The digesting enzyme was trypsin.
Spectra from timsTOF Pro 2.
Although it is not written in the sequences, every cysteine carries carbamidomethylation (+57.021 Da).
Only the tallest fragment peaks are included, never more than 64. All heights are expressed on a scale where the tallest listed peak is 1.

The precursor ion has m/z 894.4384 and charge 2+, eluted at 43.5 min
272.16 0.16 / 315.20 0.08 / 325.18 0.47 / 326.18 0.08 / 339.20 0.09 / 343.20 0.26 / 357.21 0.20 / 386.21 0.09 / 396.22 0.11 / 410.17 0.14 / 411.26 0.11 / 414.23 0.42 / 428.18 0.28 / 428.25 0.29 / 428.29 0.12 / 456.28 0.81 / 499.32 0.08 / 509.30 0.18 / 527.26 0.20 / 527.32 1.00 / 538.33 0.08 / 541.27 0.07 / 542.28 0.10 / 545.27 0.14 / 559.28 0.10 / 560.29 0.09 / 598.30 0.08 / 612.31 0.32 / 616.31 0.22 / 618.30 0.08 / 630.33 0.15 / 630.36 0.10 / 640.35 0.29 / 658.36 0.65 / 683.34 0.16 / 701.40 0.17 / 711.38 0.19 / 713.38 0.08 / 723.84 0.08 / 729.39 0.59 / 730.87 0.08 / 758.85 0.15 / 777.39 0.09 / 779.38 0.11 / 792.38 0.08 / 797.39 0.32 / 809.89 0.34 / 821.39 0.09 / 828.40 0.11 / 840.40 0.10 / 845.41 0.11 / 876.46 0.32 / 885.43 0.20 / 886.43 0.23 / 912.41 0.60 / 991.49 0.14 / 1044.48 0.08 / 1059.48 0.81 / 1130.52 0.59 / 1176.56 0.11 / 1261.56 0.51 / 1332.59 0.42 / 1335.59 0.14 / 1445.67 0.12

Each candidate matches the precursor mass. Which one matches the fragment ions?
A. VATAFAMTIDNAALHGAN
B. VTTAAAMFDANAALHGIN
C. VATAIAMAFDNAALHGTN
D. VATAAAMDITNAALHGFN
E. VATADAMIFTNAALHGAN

VATAIAMAFDNAALHGTN (C). For the b and y ions, the match counts are 5 for A, 1 for B, 22 for C, 7 for D and 5 for E.

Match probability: 0.99
Annotated peaks:
b3	272.16
a4	315.20
b4-H2O	325.18
b4	343.20
int. ATAI	357.21
y4-H2O	410.17
y4	428.18
b5	456.28
a6	499.32
b6-H2O	509.30
b6	527.32
y5	541.27
y6	612.31
a7	630.36
b7-H2O	640.35
b7	658.36
y7	683.34
a8	701.40
b8-H2O	711.38
b8	729.39
y15²⁺	758.85
y8-H2O	779.38
y8	797.39
b17²⁺	828.40
b9	876.46
parent-H2O²⁺	885.43
y9	912.41
b10	991.49
y10	1059.48
y11	1130.52
b12	1176.56
y12	1261.56
y13	1332.59
y14	1445.67